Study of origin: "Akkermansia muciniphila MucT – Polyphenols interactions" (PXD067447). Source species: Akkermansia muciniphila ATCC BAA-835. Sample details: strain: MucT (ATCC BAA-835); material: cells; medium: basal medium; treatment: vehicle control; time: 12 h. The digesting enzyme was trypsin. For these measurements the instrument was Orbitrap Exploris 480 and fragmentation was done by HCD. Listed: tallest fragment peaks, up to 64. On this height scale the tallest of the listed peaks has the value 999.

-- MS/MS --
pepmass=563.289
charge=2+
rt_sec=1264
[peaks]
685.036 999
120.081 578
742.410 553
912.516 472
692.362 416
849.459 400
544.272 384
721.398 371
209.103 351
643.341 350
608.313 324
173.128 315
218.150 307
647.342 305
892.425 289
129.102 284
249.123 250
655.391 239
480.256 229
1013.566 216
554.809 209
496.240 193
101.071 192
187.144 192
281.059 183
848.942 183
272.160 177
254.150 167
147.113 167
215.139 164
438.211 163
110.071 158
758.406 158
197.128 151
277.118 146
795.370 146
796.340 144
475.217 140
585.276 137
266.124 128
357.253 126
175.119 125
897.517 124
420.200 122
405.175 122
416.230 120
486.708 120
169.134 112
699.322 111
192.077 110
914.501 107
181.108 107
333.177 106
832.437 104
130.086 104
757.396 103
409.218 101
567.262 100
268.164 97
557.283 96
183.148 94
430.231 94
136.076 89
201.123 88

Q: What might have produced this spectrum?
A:
#1 FEQLQAAYR: 99%

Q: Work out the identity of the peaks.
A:
- 120.08: F immonium
- 849.46: y7
- 721.40: y6
- 608.31: y5
- 249.12: a2
- 480.26: y4
- 101.07: Q immonium
- 277.12: b2
- 175.12: y1
- 405.18: b3
- 832.44: y7-NH3
- 409.22: y3
- 136.08: Y immonium

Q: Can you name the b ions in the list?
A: b2 and b3.